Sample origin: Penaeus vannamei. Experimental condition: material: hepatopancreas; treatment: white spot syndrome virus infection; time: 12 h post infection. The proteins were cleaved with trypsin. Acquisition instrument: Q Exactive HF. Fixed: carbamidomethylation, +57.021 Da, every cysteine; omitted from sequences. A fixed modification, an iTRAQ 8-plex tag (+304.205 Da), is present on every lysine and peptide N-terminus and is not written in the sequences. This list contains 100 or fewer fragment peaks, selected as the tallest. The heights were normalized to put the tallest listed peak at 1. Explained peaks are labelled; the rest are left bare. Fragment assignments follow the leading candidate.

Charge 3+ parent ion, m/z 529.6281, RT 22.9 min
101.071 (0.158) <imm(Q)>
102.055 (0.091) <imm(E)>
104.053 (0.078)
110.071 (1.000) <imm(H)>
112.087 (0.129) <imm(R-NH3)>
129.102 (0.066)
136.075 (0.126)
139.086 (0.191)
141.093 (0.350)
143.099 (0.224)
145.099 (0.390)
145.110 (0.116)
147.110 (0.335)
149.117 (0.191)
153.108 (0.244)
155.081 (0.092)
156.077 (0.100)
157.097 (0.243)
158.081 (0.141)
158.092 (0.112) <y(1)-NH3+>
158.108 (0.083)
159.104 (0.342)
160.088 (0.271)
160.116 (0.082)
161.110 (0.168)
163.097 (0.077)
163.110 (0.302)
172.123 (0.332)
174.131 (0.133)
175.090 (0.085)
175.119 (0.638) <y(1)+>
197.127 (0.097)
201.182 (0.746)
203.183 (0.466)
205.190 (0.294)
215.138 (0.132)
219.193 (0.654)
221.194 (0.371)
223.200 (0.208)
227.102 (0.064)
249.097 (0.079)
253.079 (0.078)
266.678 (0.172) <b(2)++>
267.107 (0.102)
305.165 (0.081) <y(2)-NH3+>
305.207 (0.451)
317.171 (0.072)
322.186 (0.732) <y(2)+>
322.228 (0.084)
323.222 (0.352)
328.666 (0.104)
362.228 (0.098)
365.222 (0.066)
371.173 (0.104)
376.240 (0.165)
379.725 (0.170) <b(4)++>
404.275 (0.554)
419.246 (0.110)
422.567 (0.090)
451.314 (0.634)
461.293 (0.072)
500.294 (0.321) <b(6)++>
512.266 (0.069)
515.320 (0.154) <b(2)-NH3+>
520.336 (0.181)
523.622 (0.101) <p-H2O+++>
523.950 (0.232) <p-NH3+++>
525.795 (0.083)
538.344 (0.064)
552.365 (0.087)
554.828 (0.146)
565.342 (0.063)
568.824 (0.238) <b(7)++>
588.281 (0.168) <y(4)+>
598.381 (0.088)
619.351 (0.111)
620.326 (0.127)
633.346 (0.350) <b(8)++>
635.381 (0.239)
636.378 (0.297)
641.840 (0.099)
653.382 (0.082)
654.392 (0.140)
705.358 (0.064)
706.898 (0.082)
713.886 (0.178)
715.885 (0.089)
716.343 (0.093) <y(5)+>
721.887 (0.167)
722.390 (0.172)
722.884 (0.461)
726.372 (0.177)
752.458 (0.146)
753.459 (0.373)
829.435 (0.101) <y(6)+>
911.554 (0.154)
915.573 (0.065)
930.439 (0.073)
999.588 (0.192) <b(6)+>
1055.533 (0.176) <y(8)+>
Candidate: ARPEIQHEFR
Posterior probability: 99%
Next best: nothing close
Chemical formula: C63[13C]7H111N22[15N]O19
Monoisotopic mass: 1585.8632 Da
Matched intensity: 26%
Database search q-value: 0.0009
Protein: Dolichyl-diphosphooligosaccharide--protein glycosyltransferase subunit 2 (C7M84_014726, A0A3R7QH39)
Location: 551-560
Taxon: Penaeus vannamei
Observed mass: 1585.862 Da